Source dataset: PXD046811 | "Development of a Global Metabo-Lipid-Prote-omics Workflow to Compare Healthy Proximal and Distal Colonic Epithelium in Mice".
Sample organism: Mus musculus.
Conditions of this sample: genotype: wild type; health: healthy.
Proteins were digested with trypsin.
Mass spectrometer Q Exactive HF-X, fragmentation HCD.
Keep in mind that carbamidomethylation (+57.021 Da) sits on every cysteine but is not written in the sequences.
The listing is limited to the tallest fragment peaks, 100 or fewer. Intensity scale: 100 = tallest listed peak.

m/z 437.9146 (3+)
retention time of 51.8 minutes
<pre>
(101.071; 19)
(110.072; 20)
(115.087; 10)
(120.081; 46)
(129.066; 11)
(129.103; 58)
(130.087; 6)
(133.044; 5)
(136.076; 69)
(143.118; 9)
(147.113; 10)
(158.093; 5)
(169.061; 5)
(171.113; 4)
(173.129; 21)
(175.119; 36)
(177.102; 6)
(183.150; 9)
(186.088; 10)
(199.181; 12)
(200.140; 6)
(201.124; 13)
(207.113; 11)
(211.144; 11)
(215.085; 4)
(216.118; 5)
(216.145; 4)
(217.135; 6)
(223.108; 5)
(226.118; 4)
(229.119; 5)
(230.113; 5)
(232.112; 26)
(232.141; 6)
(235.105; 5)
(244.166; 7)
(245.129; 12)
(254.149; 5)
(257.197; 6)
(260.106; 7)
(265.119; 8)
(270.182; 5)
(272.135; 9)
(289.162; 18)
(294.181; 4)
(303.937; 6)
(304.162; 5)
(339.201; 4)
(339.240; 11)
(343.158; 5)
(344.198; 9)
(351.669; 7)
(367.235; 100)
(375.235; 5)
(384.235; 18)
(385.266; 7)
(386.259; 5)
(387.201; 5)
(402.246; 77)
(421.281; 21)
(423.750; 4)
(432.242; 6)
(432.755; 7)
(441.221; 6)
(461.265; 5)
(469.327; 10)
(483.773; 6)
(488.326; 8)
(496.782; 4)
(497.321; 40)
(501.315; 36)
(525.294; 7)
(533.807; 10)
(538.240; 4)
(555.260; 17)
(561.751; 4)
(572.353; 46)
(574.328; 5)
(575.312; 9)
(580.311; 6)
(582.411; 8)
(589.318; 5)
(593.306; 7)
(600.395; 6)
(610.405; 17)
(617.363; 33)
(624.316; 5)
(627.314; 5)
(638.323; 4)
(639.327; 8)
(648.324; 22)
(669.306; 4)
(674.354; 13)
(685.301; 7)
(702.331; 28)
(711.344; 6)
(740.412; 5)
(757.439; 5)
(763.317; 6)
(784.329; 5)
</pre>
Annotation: y1 +R = 175.119, y2 +E = 304.162, y3 +H = 441.221, y4 +N = 555.260, y5 +F = 702.331, y5^2 = 351.669, b4 = 384.235, b5 +L = 497.321, b6 +I = 610.405, y1-NH3 = 158.093, y4-NH3 = 538.240, y5-NH3 = 685.301, y5-NH3^2 = 343.158, a5 = 469.327, a6 = 582.411, precursor-NH3^3 = 432.242, immonium H = 110.072, immonium F = 120.081
Leading candidate: RGVALIFNHER
P(correct): 0.99
Modifications: none
Calculated monoisotopic mass: 1310.7208 Da
Share of listed intensity explained: 22%
From protein: Caspase-6 (Casp6, O08738)
Location: 27-37
Precursor neutral mass: 1310.722 Da
Order not shown by the fragments: R1-A4